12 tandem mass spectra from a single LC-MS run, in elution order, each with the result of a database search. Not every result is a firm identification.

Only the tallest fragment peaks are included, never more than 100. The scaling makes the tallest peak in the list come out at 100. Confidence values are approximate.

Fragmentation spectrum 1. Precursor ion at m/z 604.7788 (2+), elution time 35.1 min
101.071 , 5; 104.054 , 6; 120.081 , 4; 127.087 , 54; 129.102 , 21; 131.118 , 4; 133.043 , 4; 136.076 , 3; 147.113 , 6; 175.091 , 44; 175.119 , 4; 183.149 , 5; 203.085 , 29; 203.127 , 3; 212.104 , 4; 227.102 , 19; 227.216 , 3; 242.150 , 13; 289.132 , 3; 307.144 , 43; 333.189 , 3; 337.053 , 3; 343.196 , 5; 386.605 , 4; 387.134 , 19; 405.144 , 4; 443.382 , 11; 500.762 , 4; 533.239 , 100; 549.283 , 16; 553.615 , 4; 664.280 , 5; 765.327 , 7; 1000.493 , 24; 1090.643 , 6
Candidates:
1. AMLQTMPEC[+57.0215]K - very high
What each peak is:
147.113  y1 +K
307.144  y2 +C[+57.0215]
533.239  y4 +PE
664.280  y5 +M
765.327  y6 +T
203.085  b2 +AM
129.102  y1-H2O
289.132  y2-H2O
175.091  a2
227.102  internal PE
242.150  internal LQ
343.196  internal LQT
387.134  internal PEC[+57.0215]
101.071  imm Q
104.054  imm M
133.043  imm C(cam)

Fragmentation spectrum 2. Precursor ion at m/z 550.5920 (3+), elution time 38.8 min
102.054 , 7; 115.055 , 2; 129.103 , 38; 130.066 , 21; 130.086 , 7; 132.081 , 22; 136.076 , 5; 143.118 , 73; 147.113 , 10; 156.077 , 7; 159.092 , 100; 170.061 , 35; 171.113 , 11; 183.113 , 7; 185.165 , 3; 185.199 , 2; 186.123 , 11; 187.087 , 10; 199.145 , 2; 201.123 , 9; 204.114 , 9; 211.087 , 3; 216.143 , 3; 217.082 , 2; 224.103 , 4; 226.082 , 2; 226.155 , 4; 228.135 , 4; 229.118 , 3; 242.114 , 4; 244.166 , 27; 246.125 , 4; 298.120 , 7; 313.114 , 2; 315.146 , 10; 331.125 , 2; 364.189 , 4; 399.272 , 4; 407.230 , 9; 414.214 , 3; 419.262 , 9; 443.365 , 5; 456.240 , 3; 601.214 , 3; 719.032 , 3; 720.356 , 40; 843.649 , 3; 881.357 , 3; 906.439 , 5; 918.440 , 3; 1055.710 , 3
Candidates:
1. WQVENSWGDESGKK - high
What each peak is:
147.113  y1 +K
419.262  y4 +SGK
720.356  y7 +GDE
906.439  y8 +W
315.146  b2 +WQ
414.214  b3 +V
129.103  y1-H2O
130.086  y1-NH3
298.120  b2-NH3
313.114  internal ENS-H2O
331.125  internal ENS
102.054  imm E
159.092  imm W

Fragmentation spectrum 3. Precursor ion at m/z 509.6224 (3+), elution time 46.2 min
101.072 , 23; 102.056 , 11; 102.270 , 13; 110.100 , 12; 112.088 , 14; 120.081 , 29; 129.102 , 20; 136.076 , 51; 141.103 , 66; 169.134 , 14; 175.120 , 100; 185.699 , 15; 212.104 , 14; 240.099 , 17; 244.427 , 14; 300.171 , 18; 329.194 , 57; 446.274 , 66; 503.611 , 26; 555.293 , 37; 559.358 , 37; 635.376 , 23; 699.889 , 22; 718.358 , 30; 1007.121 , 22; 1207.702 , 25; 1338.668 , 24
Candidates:
1. QENMRPVLITGLR - high
What each peak is:
175.120  y1 +R
446.274  y4 +TGL
559.358  y5 +I
635.376  y11²⁺
699.889  y12²⁺ +E
240.099  b2-H2O
101.072  a1
503.611  parent-H2O³⁺
102.056  imm E
112.088  imm R-NH3

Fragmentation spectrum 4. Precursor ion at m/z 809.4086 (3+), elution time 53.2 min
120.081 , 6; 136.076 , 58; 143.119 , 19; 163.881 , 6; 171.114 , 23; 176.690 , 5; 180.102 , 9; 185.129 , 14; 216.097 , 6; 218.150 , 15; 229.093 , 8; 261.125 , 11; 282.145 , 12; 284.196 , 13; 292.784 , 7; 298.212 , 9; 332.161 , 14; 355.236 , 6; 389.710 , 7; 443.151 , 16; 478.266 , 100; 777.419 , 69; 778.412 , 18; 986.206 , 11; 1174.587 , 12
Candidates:
1. AVIANATGC[+57.0215]SSIYGGNLPTTPYAK - high
What each peak is:
218.150  y2 +AK
478.266  y4 +PY
777.419  y7 +PTT
171.114  b2 +AV
284.196  b3 +I
355.236  b4 +A
143.119  a2
185.129  internal IA
229.093  internal GGN
261.125  internal PY
332.161  internal PYA
136.076  imm Y

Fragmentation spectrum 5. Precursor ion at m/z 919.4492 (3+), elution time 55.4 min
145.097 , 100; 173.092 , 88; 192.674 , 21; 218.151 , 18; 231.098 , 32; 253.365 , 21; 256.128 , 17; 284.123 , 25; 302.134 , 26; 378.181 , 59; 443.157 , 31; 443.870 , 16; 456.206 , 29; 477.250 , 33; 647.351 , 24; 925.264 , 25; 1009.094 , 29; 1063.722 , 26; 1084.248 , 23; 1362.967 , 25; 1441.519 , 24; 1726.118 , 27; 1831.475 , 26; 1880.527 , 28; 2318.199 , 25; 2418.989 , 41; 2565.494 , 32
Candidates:
1. TATEALQAGNTAFDNKDFDVAVVC[+57.0215]AK - low
What each peak is:
218.151  y2 +AK
378.181  y3 +C[+57.0215]
477.250  y4 +V
647.351  y6 +AV
173.092  b2 +TA
256.128  b3-H2O
456.206  b5-H2O
145.097  a2
231.098  internal TE
284.123  internal ATE-H2O
302.134  internal ATE

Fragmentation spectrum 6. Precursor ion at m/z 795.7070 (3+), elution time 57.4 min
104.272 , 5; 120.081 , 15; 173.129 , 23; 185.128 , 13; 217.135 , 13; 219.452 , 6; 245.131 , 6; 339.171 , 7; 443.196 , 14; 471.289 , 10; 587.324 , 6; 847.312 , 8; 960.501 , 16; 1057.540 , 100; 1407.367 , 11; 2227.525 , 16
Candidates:
1. LMYNTDPFSC[+57.0215]VPSSQANANLR - low
What each peak is:
587.324  y5
960.501  y9
1057.540  y10 +P
245.131  b2 +LM
217.135  a2
120.081  imm F

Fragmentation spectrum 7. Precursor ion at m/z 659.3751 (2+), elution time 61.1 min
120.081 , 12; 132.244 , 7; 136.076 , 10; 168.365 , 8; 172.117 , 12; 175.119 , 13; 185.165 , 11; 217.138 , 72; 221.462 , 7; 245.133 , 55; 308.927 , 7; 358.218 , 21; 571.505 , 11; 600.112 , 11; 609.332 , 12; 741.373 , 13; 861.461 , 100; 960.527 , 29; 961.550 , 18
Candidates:
1. MLLVGNGMLITR - high
What each peak is:
175.119  y1 +R
861.461  y8
960.527  y9 +V
245.133  b2 +ML
358.218  b3 +L
217.138  a2

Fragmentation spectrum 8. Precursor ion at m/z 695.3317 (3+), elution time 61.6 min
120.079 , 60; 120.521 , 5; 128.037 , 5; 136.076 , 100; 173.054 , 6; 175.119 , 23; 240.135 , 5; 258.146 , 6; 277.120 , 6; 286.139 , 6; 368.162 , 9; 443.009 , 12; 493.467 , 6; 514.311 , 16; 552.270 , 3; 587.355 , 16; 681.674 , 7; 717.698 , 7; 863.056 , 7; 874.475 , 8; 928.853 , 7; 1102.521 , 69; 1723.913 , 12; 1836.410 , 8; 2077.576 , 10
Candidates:
1. DGLYGSLFEPDFNDNPKR - high
What each peak is:
175.119  y1 +R
514.311  y4 +NPK
1102.521  y9
173.054  b2 +DG
286.139  b3 +L
258.146  a3
277.120  internal FE
120.079  imm F
136.076  imm Y

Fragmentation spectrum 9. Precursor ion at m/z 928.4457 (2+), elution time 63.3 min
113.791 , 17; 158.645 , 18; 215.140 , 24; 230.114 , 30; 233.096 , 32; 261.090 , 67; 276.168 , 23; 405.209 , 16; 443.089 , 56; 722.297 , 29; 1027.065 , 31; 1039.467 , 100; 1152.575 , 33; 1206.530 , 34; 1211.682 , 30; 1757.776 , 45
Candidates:
1. EMITQTIFAVSDDETR - high
What each peak is:
276.168  y2 +TR
405.209  y3 +E
722.297  y6 +SDD
1039.467  y9 +FAV
261.090  b2 +EM
233.096  a2
215.140  internal IT
230.114  internal TQ

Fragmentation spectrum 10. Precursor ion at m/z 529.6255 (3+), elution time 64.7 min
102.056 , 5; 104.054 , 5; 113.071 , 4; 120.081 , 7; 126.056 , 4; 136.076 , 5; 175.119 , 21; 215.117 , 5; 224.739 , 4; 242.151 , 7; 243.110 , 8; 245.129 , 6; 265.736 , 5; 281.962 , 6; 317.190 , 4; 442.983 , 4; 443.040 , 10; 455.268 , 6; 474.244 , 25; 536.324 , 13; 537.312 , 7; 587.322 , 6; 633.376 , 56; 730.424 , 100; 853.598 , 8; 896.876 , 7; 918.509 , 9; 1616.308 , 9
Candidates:
1. ASENQLTLPPFLTR - high
What each peak is:
175.119  y1 +R
536.324  y4 +FLT
633.376  y5 +P
317.190  y5²⁺
730.424  y6 +P
242.151  internal QL
243.110  internal NQ
245.129  internal PF
455.268  internal LPPF
102.056  imm E
120.081  imm F

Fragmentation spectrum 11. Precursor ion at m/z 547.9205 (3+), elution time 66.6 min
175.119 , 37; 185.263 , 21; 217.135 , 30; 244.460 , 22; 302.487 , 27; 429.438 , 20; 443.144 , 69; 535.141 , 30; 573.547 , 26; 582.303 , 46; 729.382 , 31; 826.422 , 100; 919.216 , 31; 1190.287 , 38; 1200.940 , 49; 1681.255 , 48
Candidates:
1. SGDC[+57.0215]DPALPFYIMR - high
What each peak is:
175.119  y1 +R
582.303  y4 +YIM
729.382  y5 +F
826.422  y6 +P
535.141  b5

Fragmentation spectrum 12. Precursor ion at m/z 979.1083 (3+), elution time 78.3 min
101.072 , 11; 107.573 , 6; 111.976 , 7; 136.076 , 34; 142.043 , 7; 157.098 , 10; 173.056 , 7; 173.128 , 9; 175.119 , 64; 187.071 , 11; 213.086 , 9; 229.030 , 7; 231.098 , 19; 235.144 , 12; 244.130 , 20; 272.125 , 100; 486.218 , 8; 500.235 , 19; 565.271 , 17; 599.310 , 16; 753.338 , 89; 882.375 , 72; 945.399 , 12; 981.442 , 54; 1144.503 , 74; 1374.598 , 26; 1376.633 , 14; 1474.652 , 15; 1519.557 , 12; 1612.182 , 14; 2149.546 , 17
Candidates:
1. DGVIDVGEAQTM[+15.9949]ETVTEYVEGMQFDR - high
What each peak is:
175.119  y1 +R
565.271  y4 +QFD
753.338  y6 +GM
882.375  y7 +E
981.442  y8 +V
1144.503  y9 +Y
1374.598  y11 +TE
173.056  b2 +DG
272.125  b3 +V
500.235  b5 +ID
599.310  b6 +V
244.130  a3
157.098  internal GV
187.071  internal GE
213.086  internal ET-H2O
231.098  internal ET
101.072  imm Q
136.076  imm Y

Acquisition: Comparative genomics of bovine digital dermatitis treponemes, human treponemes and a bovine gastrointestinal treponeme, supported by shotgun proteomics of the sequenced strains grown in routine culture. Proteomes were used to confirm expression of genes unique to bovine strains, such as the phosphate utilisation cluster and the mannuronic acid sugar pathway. Sample conditions: material: cell pellet. Digestion enzyme: trypsin. Spectra were acquired on Q Exactive.